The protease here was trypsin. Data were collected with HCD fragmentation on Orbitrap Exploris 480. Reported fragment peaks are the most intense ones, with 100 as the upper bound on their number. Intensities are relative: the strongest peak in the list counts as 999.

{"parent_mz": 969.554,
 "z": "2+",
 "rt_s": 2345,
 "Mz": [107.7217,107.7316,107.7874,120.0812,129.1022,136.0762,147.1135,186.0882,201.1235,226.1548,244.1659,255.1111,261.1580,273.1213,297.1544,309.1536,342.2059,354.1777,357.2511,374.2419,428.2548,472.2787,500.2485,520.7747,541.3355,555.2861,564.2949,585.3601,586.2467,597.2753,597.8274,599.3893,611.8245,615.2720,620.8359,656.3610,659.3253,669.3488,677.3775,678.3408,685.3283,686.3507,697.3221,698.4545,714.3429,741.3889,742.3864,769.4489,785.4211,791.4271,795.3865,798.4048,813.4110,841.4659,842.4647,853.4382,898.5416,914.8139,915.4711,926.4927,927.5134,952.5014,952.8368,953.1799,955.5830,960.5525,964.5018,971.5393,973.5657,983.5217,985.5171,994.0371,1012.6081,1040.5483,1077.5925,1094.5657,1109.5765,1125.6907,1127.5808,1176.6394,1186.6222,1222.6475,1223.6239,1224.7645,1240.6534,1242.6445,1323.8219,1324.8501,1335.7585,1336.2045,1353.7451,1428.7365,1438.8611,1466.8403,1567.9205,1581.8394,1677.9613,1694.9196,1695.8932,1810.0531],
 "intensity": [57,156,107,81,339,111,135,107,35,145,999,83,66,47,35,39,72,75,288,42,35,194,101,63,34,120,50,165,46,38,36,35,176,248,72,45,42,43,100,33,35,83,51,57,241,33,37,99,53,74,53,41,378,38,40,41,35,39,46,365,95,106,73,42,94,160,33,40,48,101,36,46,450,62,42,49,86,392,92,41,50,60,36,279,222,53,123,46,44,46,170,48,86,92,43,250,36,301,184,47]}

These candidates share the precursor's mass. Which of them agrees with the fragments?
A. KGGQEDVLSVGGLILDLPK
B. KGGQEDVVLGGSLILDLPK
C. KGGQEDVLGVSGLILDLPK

B, peptide KGGQEDVVLGGSLILDLPK.

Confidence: near certain, 99%
Peak labels: y2 (244.1659), y10 (1012.6081), y11 (1125.6907), b8 (813.4110), b9 (926.4927), y1-H2O (129.1022), b17 (1694.9196), y3 (357.2511), y12 (1224.7645), b16 (1581.8394), b6 (615.2720), b7 (714.3429), b13 (1240.6534), y4 (472.2787), b13-H2O(2+) (611.8245), b14 (1353.7451), y5 (585.3601), precursor-H2O(2+) (960.5525), y2-H2O (226.1548), y1 (147.1135), y13 (1323.8219), b12-H2O(2+) (555.2861), internal GQ (186.0882), b10 (983.5217), b5 (500.2485), b14(2+) (677.3775), y9 (955.5830), b12 (1127.5808), b15 (1466.8403), b12-H2O (1109.5765), y14 (1438.8611), a7 (686.3507), b4-NH3 (354.1777), b16(2+) (791.4271), internal ILD (342.2059), b13(2+) (620.8359), b11(2+) (520.7747), b11 (1040.5483), b13-H2O (1222.6475), y6 (698.4545), a8 (785.4211), b8-H2O (795.3865), b7-NH3 (697.3221), b12(2+) (564.2949), y15 (1567.9205), b13-NH3 (1223.6239), y16-H2O (1677.9613), internal SL (201.1235)